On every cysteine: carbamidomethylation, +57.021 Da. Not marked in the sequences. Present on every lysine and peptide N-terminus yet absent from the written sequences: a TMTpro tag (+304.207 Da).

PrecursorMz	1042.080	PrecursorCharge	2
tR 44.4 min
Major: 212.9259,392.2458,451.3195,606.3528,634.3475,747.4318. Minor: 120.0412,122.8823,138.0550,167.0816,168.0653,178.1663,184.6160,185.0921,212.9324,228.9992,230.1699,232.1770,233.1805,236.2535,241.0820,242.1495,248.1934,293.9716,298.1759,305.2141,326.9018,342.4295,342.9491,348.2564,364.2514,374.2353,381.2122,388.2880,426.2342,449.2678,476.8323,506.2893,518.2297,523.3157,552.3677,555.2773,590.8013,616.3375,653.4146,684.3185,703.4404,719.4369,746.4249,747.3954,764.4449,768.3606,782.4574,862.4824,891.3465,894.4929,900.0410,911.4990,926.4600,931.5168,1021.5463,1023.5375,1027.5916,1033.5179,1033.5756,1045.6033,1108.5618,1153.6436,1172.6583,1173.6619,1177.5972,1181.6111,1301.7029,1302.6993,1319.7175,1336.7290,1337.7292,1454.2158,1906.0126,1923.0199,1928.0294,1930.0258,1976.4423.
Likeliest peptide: SGGQLPSLQEETTK
Confidence: 0.99
Close rivals: none in contention
Chemical formula: C77[13C]14H153N19[15N]4O31 | Calculated monoisotopic mass: 2082.1454 Da | Cleavages seen: 11 of 13 | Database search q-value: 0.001 | Order not shown by the fragments: P6-S7, L8-Q9
Annotation: y1 at 451.3195, y2 at 552.3677, y3 at 653.4146, y4 at 782.4574, y5 at 911.4990, y9 at 1336.7290, b1 at 392.2458, b2 at 449.2678, b3 at 506.2893, b4 at 634.3475, b5 at 747.4318, b7 at 931.5168, b9 at 1172.6583, b10 at 1301.7029, y4-H2O at 764.4449, y6-H2O at 1021.5463, b4-H2O at 616.3375, a1 at 364.2514, a4 at 606.3528, a5 at 719.4369, precursor-NH3^2 at 1033.5756, internal PS-H2O at 167.0816, internal PS at 185.0921, internal QL at 242.1495, internal LPS at 298.1759, internal QLPS at 426.2342, internal PSLQE at 555.2773, internal PSLQEE at 684.3185, intact tag at 305.2141, b10 13C at 1302.6993

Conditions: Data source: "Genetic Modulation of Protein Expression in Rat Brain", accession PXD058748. The sample was sourced from Rattus norvegicus. The sample: material: whole brain. Proteolysis was carried out with trypsin. Spectra were acquired by HCD fragmentation; the instrument was Orbitrap Fusion.